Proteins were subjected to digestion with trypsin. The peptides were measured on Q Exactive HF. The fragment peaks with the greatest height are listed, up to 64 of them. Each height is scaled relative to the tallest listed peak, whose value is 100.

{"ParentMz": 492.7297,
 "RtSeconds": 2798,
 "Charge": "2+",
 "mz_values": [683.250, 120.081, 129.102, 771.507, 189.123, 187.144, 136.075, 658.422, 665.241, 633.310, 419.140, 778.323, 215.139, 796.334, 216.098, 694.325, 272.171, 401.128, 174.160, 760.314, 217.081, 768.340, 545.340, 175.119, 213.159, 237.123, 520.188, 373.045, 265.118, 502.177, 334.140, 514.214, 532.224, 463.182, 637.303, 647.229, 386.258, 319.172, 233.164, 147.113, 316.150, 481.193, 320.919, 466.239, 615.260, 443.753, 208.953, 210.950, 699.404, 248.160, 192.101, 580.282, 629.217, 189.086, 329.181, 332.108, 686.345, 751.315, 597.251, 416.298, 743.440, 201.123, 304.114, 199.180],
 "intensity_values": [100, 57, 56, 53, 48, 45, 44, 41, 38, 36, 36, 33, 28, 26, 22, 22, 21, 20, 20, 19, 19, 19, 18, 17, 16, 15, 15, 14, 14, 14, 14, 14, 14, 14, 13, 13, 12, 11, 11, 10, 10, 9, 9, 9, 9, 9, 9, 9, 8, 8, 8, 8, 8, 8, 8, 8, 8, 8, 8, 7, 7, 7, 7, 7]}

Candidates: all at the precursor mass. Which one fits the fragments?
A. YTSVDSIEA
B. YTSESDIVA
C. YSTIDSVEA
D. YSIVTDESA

Choice B (YTSESDIVA).

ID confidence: very high
Explained peaks: 683.250: b6, 189.123: y2, 136.075: immonium Y, 665.241: b6-H2O, 633.310: y6, 419.140: internal-SESD, 778.323: b7-H2O, 796.334: b7, 768.340: a7, 237.123: a2, 265.118: b2, 334.140: b3-H2O, 463.182: b4-H2O, 316.150: internal-SDI, 481.193: b4, 332.108: internal-ESD, 304.114: internal-SES